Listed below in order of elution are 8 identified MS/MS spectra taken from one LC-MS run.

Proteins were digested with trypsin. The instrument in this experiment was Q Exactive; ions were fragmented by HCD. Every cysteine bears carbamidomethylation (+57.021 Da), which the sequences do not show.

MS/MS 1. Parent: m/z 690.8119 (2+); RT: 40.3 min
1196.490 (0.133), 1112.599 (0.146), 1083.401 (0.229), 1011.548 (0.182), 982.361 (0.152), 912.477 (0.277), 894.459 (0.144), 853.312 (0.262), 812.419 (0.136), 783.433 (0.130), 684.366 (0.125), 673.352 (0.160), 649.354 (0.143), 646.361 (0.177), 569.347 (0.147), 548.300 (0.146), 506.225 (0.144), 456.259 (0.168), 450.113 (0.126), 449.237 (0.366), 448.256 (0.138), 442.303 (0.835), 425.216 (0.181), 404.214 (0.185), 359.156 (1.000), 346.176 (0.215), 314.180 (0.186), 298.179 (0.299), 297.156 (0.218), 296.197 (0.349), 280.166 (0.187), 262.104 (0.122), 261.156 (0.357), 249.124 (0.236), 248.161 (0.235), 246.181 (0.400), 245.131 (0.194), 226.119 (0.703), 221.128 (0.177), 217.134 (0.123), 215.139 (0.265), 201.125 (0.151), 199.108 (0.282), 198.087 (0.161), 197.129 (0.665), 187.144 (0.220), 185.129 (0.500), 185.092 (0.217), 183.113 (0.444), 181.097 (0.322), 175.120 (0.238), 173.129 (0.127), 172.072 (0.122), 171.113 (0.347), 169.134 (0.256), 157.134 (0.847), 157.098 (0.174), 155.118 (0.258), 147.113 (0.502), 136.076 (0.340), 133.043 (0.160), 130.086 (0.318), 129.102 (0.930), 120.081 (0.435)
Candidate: AILTECCEAADK (near certain, 99%)
Elemental formula: C55H93N15O22S2 | Theoretical neutral mass: 1379.6061 Da | Share of listed intensity explained: 23% | Cleavages seen: 6 of 11
Fragment ions:
* 129.102 = y1-H2O
* 157.134 = a2
* 147.113 = y1
* 185.129 = b2
* 130.086 = y1-NH3
* 853.312 = y7
* 1083.401 = y9
* 404.214 = y4
* 133.043 = Imm-C(cam)
* 982.361 = y8
* 1196.490 = y10
Another precursor seems to contribute: GNPTVEVDLHTAK [z=2] - b2 172.072, y4 456.259, y6 684.366, y7 783.433, y8 912.477, y9 1011.548, y10 1112.599

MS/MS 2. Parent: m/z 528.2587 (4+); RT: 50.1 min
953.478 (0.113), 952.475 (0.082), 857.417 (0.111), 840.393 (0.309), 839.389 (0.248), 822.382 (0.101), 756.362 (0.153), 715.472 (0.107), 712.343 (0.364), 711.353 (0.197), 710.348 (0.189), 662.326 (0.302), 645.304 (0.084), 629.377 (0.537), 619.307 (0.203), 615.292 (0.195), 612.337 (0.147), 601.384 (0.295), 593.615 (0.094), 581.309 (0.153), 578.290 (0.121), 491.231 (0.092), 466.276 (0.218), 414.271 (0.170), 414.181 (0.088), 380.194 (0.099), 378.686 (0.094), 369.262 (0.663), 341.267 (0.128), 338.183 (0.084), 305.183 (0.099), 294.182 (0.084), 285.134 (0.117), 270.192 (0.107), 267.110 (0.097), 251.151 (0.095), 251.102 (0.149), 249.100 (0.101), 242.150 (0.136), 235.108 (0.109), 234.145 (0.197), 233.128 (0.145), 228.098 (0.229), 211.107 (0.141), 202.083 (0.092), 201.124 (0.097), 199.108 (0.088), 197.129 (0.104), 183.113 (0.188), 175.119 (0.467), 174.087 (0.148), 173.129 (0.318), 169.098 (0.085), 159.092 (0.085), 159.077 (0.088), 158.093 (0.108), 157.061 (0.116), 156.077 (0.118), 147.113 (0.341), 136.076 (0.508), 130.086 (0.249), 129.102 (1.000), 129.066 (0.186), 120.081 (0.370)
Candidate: NSLQIEHFFHTHGEQASK (very likely, 90%)
Elemental formula: C93H136N28O29 | Theoretical neutral mass: 2109.0028 Da | Share of listed intensity explained: 31% | Cleavages seen: 8 of 17
Fragment ions:
* 129.102 = y1-H2O
* 120.081 = Imm-F
* 147.113 = y1
* 840.393 = y8-NH3
* 130.086 = y1-NH3
* 839.389 = b14 2+
* 619.307 = y6
* 234.145 = y2
* 756.362 = y7
* 174.087 = a2
* 857.417 = y8
* 305.183 = y3
* 380.194 = int. IEH
* 378.686 = y7 2+
* 202.083 = b2
* 414.181 = int. EHF
Another precursor seems to contribute: RLVPYLEEDYKR [z=3] - y1 175.119, b2 270.192, b3 369.262, y3 466.276, y4 581.309, b5 629.377, y5 710.348, y7 952.475

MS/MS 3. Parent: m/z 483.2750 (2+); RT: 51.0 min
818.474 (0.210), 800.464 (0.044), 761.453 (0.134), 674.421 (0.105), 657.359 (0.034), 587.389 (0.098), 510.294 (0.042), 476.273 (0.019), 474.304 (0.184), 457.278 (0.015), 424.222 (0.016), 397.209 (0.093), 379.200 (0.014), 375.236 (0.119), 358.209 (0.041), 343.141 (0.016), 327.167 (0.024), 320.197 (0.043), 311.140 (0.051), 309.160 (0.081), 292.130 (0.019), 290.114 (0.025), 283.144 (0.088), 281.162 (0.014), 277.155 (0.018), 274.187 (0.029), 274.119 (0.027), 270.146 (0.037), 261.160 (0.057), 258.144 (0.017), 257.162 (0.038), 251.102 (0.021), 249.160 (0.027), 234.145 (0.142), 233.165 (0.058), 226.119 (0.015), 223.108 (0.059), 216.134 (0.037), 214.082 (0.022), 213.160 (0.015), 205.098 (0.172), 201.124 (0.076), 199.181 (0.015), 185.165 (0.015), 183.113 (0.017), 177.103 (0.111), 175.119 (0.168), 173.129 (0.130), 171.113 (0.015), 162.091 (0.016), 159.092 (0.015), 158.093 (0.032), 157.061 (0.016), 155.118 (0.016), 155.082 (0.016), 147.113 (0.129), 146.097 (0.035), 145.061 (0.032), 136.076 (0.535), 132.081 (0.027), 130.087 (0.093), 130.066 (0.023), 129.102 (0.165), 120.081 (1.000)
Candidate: FGSSLVTVR (near certain, 99%)
Elemental formula: C43H72N12O13 | Theoretical neutral mass: 964.5342 Da | Share of listed intensity explained: 56% | Cleavages seen: 8 of 8
Fragment ions:
* 120.081 = Imm-F
* 818.474 = y8
* 474.304 = y4
* 205.098 = b2
* 175.119 = y1
* 761.453 = y7
* 173.129 = int. SL-CO
* 375.236 = y3
* 177.103 = a2
* 674.421 = y6
* 587.389 = y5
* 201.124 = int. SL
* 800.464 = y8-H2O
* 358.209 = y3-NH3
* 257.162 = y2-NH3
* 158.093 = y1-NH3
* 145.061 = int. GS
* 274.187 = y2
* 274.119 = b3-H2O
* 292.130 = b3
* 183.113 = int. SL-H2O
* 185.165 = int. LV-CO
* 457.278 = y4-NH3
* 213.160 = int. LV

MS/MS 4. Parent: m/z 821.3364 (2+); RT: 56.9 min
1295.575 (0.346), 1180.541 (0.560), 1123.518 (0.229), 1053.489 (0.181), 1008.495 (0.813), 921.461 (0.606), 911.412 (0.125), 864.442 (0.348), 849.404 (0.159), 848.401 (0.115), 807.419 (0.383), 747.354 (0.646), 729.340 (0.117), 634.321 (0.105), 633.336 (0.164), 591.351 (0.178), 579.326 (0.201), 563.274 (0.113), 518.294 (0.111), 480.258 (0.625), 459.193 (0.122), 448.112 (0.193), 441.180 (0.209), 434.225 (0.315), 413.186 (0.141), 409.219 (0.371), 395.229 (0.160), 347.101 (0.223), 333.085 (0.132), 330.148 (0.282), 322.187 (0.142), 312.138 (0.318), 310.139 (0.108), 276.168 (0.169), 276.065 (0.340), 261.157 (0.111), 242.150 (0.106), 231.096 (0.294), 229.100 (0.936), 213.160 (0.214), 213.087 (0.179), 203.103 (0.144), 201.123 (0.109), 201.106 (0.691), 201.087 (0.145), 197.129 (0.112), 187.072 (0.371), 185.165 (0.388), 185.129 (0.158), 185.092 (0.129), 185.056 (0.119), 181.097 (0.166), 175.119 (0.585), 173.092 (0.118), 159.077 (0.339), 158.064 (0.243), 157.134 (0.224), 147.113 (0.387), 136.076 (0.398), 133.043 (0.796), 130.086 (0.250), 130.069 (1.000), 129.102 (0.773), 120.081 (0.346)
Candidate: DACDGDSGGPMVASFR (near certain, 99%)
Elemental formula: C65H100N20O26S2 | Theoretical neutral mass: 1640.6559 Da | Share of listed intensity explained: 40% | Cleavages seen: 13 of 15
Fragment ions:
* 1008.495 = y10
* 133.043 = Imm-C(cam)
* 480.258 = y4
* 921.461 = y9
* 175.119 = y1
* 1180.541 = y12
* 807.419 = y7
* 187.072 = b2
* 409.219 = y3
* 864.442 = y8
* 120.081 = Imm-F
* 1295.575 = y13
* 159.077 = a2
* 1123.518 = y11
* 347.101 = b3
* 579.326 = y5
* 448.112 = int. CDGD
* 322.187 = y2
* 333.085 = int. CDG

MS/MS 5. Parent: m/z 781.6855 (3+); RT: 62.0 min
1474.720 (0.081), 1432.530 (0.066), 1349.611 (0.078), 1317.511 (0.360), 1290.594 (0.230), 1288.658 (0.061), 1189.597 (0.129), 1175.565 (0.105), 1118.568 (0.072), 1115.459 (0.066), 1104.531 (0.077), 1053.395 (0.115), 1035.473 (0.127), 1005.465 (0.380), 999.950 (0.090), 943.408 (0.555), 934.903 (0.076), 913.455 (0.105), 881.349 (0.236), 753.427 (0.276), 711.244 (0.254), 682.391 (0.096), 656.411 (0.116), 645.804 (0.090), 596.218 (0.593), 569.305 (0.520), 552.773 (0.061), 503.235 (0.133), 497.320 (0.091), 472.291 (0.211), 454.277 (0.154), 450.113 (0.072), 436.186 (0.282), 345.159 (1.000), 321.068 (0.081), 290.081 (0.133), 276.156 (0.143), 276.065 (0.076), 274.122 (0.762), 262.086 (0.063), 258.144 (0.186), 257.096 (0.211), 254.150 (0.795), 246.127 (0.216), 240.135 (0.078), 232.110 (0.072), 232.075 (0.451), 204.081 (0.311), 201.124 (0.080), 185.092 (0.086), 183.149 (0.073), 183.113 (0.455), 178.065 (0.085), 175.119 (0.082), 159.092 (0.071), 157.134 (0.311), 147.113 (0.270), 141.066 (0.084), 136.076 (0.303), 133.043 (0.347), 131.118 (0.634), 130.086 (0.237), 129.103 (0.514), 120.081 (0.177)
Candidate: ICALPSLRDTYGDVADCCEK (near certain, 98%)
Elemental formula: C96H155N27O35S3 | Theoretical neutral mass: 2342.0341 Da | Share of listed intensity explained: 64% | Cleavages seen: 12 of 19
Fragment ions:
* 345.159 = b3
* 274.122 = b2
* 596.218 = y4
* 943.408 = y16 2+
* 569.305 = int. PSLRD
* 129.103 = y1-H2O
* 183.113 = int. SL-H2O
* 232.075 = int. CA
* 1317.511 = y11
* 133.043 = Imm-C(cam)
* 204.081 = int. CA-CO
* 136.076 = Imm-Y
* 436.186 = y3
* 147.113 = y1
* 711.244 = y5
* 130.086 = y1-NH3
* 881.349 = y7
* 246.127 = a2
* 258.144 = y2-H2O
* 454.277 = int. PSLR
* 276.156 = y2
* 290.081 = int. CE
* 1035.473 = y18 2+
* 1053.395 = y9
* 999.950 = y17 2+
* 185.092 = int. PS
* 321.068 = int. CC
* 201.124 = int. SL
* 276.065 = int. DC
* 934.903 = y16-NH3 2+
* 450.113 = int. CCE
* 1432.530 = y12
* 262.086 = int. CE-CO

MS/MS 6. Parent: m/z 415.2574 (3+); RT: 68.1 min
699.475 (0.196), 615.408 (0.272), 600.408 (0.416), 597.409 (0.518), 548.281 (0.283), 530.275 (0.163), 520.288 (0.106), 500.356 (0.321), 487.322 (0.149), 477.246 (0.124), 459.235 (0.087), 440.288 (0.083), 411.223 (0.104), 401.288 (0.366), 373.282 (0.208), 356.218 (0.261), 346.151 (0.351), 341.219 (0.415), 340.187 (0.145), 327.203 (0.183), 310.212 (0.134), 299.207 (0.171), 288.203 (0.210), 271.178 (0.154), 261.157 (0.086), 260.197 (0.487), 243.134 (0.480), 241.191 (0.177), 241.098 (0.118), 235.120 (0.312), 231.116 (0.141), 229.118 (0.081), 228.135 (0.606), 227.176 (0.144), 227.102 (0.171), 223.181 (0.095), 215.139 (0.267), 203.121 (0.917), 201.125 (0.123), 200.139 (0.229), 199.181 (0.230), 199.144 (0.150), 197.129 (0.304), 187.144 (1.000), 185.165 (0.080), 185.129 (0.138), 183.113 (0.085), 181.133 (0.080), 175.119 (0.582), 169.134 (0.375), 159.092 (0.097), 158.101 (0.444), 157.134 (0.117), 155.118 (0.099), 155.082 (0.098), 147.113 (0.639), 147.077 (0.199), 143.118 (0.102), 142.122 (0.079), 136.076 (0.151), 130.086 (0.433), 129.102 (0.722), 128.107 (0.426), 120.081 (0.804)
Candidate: HPELAVPVILR (near certain, 99%)
Elemental formula: C58H98N16O14 | Theoretical neutral mass: 1242.7448 Da | Share of listed intensity explained: 24% | Cleavages seen: 8 of 10
Fragment ions:
* 175.119 = y1
* 597.409 = y5
* 401.288 = y3
* 346.151 = b3-H2O
* 500.356 = y4
* 235.120 = b2
* 548.281 = b5
* 288.203 = y2
* 299.207 = y5 2+
* 530.275 = b5-H2O
* 271.178 = y2-NH3
* 340.187 = int. PEL
* 310.212 = int. PVI
* 477.246 = b4
* 520.288 = a5
* 411.223 = int. PELA
* 459.235 = b4-H2O
Another precursor seems to contribute: MVLNLLK [z=2] - y1 147.113, b2 231.116, y2 260.197, y3 373.282, y4 487.322, y5 600.408, y6 699.475

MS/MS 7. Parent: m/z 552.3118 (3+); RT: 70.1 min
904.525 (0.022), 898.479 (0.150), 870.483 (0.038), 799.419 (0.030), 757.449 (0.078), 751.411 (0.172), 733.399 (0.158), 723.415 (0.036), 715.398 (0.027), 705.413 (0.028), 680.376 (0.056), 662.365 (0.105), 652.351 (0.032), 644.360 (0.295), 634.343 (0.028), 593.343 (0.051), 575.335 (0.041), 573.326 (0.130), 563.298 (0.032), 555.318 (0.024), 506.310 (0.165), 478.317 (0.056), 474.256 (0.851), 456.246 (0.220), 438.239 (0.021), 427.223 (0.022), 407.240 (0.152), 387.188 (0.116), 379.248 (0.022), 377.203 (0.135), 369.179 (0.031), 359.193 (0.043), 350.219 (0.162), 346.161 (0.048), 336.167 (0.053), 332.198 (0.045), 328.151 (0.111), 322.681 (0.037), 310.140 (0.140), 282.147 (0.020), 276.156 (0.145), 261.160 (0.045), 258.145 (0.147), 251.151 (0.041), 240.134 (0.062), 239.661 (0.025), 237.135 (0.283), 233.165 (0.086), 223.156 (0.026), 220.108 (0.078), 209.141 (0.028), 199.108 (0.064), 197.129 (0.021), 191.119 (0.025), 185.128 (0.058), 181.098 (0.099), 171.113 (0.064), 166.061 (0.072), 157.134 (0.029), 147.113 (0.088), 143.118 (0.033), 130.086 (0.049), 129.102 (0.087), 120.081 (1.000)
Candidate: VHLGVSSAFLAVPTEK (near certain, 99%)
Elemental formula: C76H123N19O22 | Theoretical neutral mass: 1653.9090 Da | Share of listed intensity explained: 88% | Cleavages seen: 14 of 15
Fragment ions:
* 120.081 = Imm-F
* 474.256 = y4
* 644.360 = y6
* 237.135 = b2
* 456.246 = y4-H2O
* 751.411 = b8
* 506.310 = b5
* 350.219 = b3
* 733.399 = b8-H2O
* 407.240 = b4
* 898.479 = b9
* 258.145 = y2-H2O
* 276.156 = y2
* 310.140 = int. PTE-H2O
* 377.203 = y3
* 573.326 = y5
* 328.151 = int. PTE
* 662.365 = b7-H2O
* 181.098 = int. PT-H2O
* 147.113 = y1
* 129.102 = y1-H2O
* 233.165 = int. FL-CO
* 757.449 = y7
* 199.108 = int. PT
* 171.113 = int. LG
* 185.128 = int. LA
* 680.376 = b7
* 478.317 = a5
* 593.343 = b6
* 130.086 = y1-NH3
* 332.198 = int. AFL
* 261.160 = int. FL
* 359.193 = y3-H2O
* 251.151 = int. HL
* 575.335 = b6-H2O
* 870.483 = a9
* 322.681 = y6 2+
* 723.415 = a8
* 143.118 = int. LG-CO
* 157.134 = int. LA-CO
* 209.141 = a2
* 223.156 = int. HL-CO
* 555.318 = y5-H2O
* 379.248 = a4
* 197.129 = int. VP

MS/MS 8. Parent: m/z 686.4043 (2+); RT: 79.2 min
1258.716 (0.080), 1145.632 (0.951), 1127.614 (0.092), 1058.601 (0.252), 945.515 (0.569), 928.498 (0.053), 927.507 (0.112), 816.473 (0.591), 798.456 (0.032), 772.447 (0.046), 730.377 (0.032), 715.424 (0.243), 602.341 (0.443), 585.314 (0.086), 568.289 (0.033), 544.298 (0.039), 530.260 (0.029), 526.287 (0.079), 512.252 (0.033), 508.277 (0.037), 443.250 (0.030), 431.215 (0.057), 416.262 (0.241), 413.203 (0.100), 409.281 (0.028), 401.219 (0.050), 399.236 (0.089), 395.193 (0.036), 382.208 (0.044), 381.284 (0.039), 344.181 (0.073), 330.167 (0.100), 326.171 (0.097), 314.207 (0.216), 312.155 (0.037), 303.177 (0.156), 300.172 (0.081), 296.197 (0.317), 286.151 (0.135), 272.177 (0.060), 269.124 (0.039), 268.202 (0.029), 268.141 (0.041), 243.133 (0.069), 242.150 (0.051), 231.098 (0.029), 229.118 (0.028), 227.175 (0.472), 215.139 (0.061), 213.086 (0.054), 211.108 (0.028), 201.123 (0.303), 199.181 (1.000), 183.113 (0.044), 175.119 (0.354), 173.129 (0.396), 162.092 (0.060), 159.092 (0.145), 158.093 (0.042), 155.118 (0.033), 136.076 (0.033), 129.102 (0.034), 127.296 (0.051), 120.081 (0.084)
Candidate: LLSLETLWLQR (near certain, 99%)
Elemental formula: C64H106N16O17 | Theoretical neutral mass: 1370.7922 Da | Share of listed intensity explained: 89% | Cleavages seen: 10 of 10
Fragment ions:
* 199.181 = a2
* 1145.632 = y9
* 816.473 = y6
* 945.515 = y7
* 227.175 = b2
* 602.341 = y4
* 173.129 = int. LS-CO
* 175.119 = y1
* 296.197 = b3-H2O
* 201.123 = int. LS
* 1058.601 = y8
* 715.424 = y5
* 416.262 = y3
* 314.207 = b3
* 303.177 = y2
* 159.092 = Imm-W
* 286.151 = y2-NH3
* 927.507 = y7-H2O
* 330.167 = int. SLE
* 326.171 = int. LET-H2O
* 1127.614 = y9-H2O
* 399.236 = y3-NH3
* 585.314 = y4-NH3
* 300.172 = int. LW
* 1258.716 = y10
* 344.181 = int. LET
* 243.133 = int. LE
* 215.139 = int. TL
* 272.177 = int. LW-CO
* 431.215 = int. SLET
* 213.086 = int. ET-H2O
* 242.150 = int. LQ
* 401.219 = int. TLW
* 183.113 = int. LS-H2O
* 158.093 = y1-NH3
* 312.155 = int. SLE-H2O
* 798.456 = y6-H2O
* 443.250 = int. LSLE
* 530.260 = int. ETLW
* 231.098 = int. ET
* 409.281 = b4-H2O